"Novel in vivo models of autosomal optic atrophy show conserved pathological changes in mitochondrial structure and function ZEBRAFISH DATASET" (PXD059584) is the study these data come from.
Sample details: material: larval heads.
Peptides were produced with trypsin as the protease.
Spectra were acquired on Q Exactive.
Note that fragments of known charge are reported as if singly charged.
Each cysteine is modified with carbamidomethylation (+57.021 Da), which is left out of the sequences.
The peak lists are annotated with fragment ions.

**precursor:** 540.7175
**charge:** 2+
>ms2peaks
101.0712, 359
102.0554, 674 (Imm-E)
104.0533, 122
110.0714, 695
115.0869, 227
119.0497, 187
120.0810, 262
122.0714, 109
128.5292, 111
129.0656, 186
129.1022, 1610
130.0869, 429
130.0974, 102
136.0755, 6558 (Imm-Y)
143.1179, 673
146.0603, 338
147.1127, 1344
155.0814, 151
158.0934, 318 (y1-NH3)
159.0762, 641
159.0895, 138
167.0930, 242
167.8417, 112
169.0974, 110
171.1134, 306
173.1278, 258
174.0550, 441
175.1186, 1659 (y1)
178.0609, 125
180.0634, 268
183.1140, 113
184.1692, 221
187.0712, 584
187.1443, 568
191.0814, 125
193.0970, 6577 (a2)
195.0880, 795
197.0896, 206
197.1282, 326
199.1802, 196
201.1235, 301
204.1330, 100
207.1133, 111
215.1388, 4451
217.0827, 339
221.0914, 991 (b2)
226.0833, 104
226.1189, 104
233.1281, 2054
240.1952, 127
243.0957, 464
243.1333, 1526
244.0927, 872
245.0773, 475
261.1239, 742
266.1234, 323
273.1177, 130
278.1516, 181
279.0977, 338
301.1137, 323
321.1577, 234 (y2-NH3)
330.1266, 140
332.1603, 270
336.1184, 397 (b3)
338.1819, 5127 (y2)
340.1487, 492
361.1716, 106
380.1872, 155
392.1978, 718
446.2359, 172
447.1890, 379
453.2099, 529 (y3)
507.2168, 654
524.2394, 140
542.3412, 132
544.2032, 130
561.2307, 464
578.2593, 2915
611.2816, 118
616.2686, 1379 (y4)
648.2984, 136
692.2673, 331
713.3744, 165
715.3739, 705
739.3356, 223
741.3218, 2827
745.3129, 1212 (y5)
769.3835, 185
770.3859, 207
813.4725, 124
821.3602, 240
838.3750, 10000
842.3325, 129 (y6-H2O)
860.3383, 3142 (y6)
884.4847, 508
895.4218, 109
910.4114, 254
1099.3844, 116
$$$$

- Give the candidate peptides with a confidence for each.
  {"GYDEYDYR": 0.99}

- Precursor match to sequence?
  theoretical_mz=540.7171; error=+0.8 ppm.